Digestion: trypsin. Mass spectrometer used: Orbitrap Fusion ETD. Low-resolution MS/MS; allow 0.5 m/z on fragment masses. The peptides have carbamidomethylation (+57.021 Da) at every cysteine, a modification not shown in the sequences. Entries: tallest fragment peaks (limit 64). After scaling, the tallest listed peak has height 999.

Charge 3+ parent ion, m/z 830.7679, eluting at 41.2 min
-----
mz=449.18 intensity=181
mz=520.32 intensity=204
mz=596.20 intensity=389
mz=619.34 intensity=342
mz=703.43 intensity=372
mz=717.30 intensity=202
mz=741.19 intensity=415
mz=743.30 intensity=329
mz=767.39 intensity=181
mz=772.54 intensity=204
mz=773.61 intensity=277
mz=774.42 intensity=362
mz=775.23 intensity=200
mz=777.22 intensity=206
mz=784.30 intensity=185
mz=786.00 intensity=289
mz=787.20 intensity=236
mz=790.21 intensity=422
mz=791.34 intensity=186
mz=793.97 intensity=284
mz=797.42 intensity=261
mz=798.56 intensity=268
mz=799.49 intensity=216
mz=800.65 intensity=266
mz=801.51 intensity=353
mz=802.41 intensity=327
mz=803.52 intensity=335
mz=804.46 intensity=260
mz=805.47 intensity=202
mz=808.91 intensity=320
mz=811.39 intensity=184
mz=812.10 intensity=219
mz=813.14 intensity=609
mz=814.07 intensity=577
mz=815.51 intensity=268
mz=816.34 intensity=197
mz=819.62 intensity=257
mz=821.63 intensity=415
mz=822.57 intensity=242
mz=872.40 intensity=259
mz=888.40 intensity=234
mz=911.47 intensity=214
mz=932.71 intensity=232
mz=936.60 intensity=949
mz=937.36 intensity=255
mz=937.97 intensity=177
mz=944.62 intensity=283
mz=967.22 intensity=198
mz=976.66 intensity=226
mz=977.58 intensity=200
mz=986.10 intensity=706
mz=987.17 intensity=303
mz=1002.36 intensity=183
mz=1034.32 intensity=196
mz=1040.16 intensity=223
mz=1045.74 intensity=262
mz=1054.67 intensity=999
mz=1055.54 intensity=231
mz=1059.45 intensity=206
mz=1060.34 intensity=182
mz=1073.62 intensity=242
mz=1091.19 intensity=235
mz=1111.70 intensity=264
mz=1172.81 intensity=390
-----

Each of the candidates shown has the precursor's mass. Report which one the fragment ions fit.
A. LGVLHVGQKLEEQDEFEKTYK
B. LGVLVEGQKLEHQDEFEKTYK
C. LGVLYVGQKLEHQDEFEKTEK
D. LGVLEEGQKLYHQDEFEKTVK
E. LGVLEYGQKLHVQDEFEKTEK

The peptide is LGVLHVGQKLEEQDEFEKTYK (A).

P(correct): 0.99
Assignments: 520.32: b5, 619.34: b6, 703.43: y17^3, 741.19: y18^3, 815.51: y6, 932.71: b9, 936.60: y15^2, 944.62: y7, 976.66: b17^2, 986.10: y16^2, 1045.74: b10, 1054.67: y17^2, 1059.45: y8, 1091.19: b19^2, 1172.81: b20^2